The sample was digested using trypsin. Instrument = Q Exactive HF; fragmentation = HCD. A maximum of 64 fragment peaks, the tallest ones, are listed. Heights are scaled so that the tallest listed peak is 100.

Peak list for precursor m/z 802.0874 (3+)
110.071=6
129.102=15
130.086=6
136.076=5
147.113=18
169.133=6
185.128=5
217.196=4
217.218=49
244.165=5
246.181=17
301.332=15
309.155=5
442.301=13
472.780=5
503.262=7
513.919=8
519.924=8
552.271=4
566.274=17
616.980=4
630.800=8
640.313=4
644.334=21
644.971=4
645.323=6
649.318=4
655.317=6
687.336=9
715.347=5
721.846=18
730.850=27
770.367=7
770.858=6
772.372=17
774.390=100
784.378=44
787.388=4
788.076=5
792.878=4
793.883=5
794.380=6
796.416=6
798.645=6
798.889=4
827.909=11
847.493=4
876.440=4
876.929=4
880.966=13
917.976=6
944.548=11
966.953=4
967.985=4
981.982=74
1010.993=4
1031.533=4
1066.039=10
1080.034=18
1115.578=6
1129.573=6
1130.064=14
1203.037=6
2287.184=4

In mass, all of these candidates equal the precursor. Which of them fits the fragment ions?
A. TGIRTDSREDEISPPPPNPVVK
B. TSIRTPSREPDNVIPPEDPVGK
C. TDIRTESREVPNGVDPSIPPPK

Select A (TGIRTDSREDEISPPPPNPVVK). The matched b and y ions number 17 for A, 4 for B and 3 for C.

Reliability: 99%
Peak annotations: {"y1-H2O+": 129.102, "y1-NH3+": 130.086, "y1+": 147.113, "a3+": 244.165, "y2+": 246.181, "int(PPN)": 309.155, "y4+": 442.301, "y9++": 472.780, "int(PPPPN)": 503.262, "b10++": 566.274, "b11++": 630.800, "b6+": 644.334, "b12++": 687.336, "b13-H2O++": 721.846, "b13++": 730.850, "b14-H2O++": 770.367, "b14-NH3++": 770.858, "precursor-NH3+++": 796.416, "b15++": 827.909, "y8+": 847.493, "b16++": 876.440, "y16++": 880.966, "y9+": 944.548, "b18++": 981.982, "b20++": 1080.034, "b21++": 1129.573}